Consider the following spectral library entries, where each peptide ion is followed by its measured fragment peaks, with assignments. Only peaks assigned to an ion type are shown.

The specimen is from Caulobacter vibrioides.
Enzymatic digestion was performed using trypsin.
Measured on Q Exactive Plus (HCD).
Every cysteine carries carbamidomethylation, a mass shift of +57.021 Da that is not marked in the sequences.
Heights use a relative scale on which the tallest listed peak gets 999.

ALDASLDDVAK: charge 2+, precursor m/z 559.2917
(84.081 25) Imm-K-NH3
(86.097 999) Imm-L/I
(129.102 51) y1-H2O
(130.087 19) y1-NH3
(147.113 52) y1
(157.133 932) a2
(159.076 60) int. AS
(185.128 302) b2
(187.071 37) int. DA
(200.141 30) y2-H2O
(201.123 117) y2-NH3
(218.150 88) y2
(229.118 148) int. LD
(231.061 23) int. DD
(256.092 25) int. DAS-H2O
(274.102 40) int. DAS
(298.139 23) int. SLD-H2O
(300.155 200) b3
(316.149 38) int. SLD
(317.218 60) y3
(330.130 19) int. DDV
(344.144 83) int. LDD
(431.178 47) int. SLDD
(432.245 64) y4
(515.263 35) y10-NH3^2+
(547.272 64) y5
(660.356 66) y6
(747.388 142) y7
(818.424 111) y8
(915.440 30) y9-H2O
(933.451 249) y9
Chance of being right: 0.99

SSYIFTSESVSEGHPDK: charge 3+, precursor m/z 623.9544
(129.102 47) y1-H2O
(130.086 22) y1-NH3
(136.076 999) Imm-Y
(147.076 142) a2
(147.113 47) y1
(157.061 15) b2-H2O
(159.112 49) int. SV-CO
(161.091 21) int. TS-CO
(171.077 25) int. TS-H2O
(175.071 117) b2
(187.108 18) int. SV
(189.087 51) int. TS
(199.072 22) int. SE-H2O
(213.085 18) int. PD
(217.082 49) int. SE
(221.129 136) int. FT-CO
(231.113 21) int. FT-H2O
(233.165 97) int. IF-CO
(249.123 85) int. FT
(249.160 224) int. YI-CO
(261.160 72) int. IF
(262.139 22) y2
(277.155 83) int. YI
(286.104 18) int. SES-H2O
(304.113 13) int. SES
(320.124 319) b3-H2O
(338.136 121) b3
(359.192 267) y3
(385.174 14) y7^2+
(411.163 48) int. SEGH
(553.271 83) y5
(586.263 49) y11^2+
(636.787 65) y12^2+
(682.316 49) y6
(701.319 16) y13-H2O^2+
(710.322 83) y13^2+
(769.347 240) y7
(868.413 58) y8
(955.443 129) y9
(1084.492 62) y10
(1171.521 155) y11
(1272.572 110) y12
(1419.637 42) y13
Chance of being right: 0.99

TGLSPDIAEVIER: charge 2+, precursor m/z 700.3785
(159.077 209) b2
(173.129 228) int. LS-CO
(175.119 265) y1
(201.123 101) int. LS
(213.087 78) int. PD
(272.160 220) b3
(300.120 98) int. SPD
(341.182 63) b4-H2O
(359.192 117) b4
(516.311 77) y4
(521.281 207) y9^2+
(645.348 94) y5
(716.390 307) y6
(829.473 279) y7
(944.509 90) y8
(1041.559 999) y9
(1128.585 291) y10
Chance of being right: 0.99

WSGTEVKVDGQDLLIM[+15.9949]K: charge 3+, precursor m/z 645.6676
(147.113 111) y1
(159.092 999) Imm-W
(230.150 134) y2-CH4SO
(246.123 91) a2
(274.118 41) b2
(276.137 35) y2-H2O
(288.118 47) int. GTE
(294.148 442) y2
(343.235 87) y3-CH4SO
(375.150 29) int. SGTE
(407.232 178) y3
(520.316 85) y4
(569.402 43) y5-CH4SO
(633.400 44) y5
(638.357 72) y11^2+
(687.886 27) y12^2+
(748.426 29) y6
(842.959 94) y16-CH4SO^2+
(874.961 95) y16^2+
(933.505 43) y8
(984.538 30) y9-CH4SO
(1048.541 107) y9
(1083.609 44) y10-CH4SO
(1147.606 81) y10
Chance of being right: 0.99

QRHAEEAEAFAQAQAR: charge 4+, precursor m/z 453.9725
(175.119 594) y1
(183.078 161) int. AE-H2O
(200.103 167) int. AQ
(201.087 134) int. AE
(246.156 140) y2
(374.212 229) y3
(376.178 197) b6^2+
(411.698 470) b7^2+
(445.252 999) y4
(467.217 168) b8-H2O^2+
(476.216 772) b8^2+
(502.731 247) b9-H2O^2+
(511.735 730) b9^2+
(556.288 477) y5-NH3
(573.311 483) y5
(1022.460 167) b9
Chance of being right: 0.99